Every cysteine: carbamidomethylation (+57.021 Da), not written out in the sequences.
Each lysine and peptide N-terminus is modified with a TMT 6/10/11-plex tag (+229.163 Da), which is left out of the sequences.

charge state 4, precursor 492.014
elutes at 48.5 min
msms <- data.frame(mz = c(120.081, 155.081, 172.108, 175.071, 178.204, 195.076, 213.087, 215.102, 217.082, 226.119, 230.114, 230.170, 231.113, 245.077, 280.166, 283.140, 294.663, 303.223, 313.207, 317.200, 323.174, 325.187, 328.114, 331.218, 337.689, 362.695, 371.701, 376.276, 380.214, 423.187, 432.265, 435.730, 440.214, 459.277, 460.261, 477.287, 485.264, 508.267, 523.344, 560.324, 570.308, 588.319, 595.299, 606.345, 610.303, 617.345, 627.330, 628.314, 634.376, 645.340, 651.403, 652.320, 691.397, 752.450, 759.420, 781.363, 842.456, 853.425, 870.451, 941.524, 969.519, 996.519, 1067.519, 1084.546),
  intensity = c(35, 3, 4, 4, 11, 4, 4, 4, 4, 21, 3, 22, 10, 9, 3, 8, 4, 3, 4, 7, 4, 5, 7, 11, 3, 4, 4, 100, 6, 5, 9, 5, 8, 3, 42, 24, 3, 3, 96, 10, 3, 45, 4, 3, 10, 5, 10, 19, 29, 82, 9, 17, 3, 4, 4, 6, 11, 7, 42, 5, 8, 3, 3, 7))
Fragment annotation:
376.276 → y1
523.344 → y2
651.403 → y3
752.450 → y4
996.519 → y6
331.218 → b1
460.261 → b2
588.319 → b3
645.340 → b4
870.451 → b6
969.519 → b7
1084.546 → b8
634.376 → y3-NH3
570.308 → b3-H2O
627.330 → b4-H2O
628.314 → b4-NH3
853.425 → b6-NH3
1067.519 → b8-NH3
303.223 → a1
432.265 → a2
560.324 → a3
617.345 → a4
842.456 → a6
941.524 → a7
155.081 → int(GP)
215.102 → int(VD)
217.082 → int(DE-CO)
226.119 → int(PQ)
230.114 → int(TQ)
245.077 → int(DE)
283.140 → int(QGP)
325.187 → int(PQV)
440.214 → int(PQVD)
120.081 → immonium F
230.170 → cleaved tag
First choice: TEQGPQVDETQFK [very high, 99%]
Elemental formula: C80[13C]8H139N19[15N]2O29 | Monoisotopic mass: 1964.0257 Da | Intensity explained: 80% | Backbone bonds with an ion: 11 of 12 | From protein: Aldehyde dehydrogenase, mitochondrial (Aldh2, P47738) | Neutral mass: 1964.027 Da | Order not fixed by the main ion series: P5-Q6

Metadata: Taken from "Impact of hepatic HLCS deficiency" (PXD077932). The sample is from Mus musculus. Protein cleavage by trypsin. Fragment spectra were generated by HCD and measured on Orbitrap Fusion Lumos.